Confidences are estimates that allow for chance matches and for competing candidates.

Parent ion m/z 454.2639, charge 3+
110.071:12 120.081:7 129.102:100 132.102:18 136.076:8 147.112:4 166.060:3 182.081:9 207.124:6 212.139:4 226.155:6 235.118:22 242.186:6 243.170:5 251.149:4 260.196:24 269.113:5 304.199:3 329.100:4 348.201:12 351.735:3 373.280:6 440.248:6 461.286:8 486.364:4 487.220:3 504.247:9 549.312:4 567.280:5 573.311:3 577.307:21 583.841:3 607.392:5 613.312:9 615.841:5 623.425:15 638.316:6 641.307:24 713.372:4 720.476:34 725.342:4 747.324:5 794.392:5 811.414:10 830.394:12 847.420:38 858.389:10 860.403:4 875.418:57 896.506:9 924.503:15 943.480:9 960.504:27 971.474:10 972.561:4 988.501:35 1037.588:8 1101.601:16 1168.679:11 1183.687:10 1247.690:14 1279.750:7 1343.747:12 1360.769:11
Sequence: KM(+15.99)LDHPHIIKL (prob. 99%)
PTMs: oxidation on M2
Chemical formula: C62H105N17O15S
Calculated mass: 1359.7697 Da
Error: +0.1 ppm
Share of listed intensity explained: 58%
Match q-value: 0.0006
Neutral mass: 1359.770 Da
Peak assignments: 132.102 y1; 260.196 y2; 373.280 y3; 486.364 y4; 623.425 y5; 720.476 y6; 972.561 y8; 504.247 b4; 641.307 b5; 875.418 b7; 988.501 b8; 242.186 y2-H2O; 243.170 y2-NH3; 1168.679 y10-CH4SO; 212.139 b2-CH4SO; 440.248 b4-CH4SO; 487.220 b4-NH3; 577.307 b5-CH4SO; 811.414 b7-CH4SO; 858.389 b7-NH3; 924.503 b8-CH4SO; 971.474 b8-NH3; 1037.588 b9-CH4SO; 613.312 a5; 847.420 a7; 960.504 a8; 1360.769 parent; 348.201 int PHI; 461.286 int PHII; 110.071 Imm-H

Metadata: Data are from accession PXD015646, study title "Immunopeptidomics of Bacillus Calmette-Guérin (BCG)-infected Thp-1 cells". Experimental condition: organism: Homo sapiens infected with Mycobacterium bovis BCG; strain: THP-1; material: macrophage-like cells (PMA-differentiated); treatment: infection with BCG-GFP; extract: HLA class I-bound peptides (W6/32 immunoprecipitation); fraction: pooled even HPLC fractions. Protease treatment was omitted before the peptides were measured. Instrument of acquisition: Orbitrap Fusion Lumos.